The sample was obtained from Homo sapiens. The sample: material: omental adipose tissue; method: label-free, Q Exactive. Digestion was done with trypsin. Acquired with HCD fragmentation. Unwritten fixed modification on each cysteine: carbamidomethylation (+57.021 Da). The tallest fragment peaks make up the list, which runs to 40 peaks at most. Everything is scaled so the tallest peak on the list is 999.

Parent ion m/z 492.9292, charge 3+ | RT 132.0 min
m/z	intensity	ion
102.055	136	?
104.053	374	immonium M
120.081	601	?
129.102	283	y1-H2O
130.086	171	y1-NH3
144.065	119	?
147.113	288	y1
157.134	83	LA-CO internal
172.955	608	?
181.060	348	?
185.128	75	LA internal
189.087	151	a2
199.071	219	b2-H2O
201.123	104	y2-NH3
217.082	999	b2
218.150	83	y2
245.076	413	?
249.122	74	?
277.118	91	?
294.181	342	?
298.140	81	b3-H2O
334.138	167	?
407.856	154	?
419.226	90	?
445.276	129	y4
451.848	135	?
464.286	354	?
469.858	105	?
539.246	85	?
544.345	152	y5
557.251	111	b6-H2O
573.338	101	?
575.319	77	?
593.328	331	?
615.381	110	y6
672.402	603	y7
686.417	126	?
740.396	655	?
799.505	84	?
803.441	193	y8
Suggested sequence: DTVTTGVMGAVNLAK
Match confidence: 0.99
Elemental formula: C62H109N17O22S
Matched intensity: 45%
Taxon: Homo sapiens
Precursor neutral mass: 1475.766 Da
Stretches of unproven order: D1-T2, V3-V7, N12-L13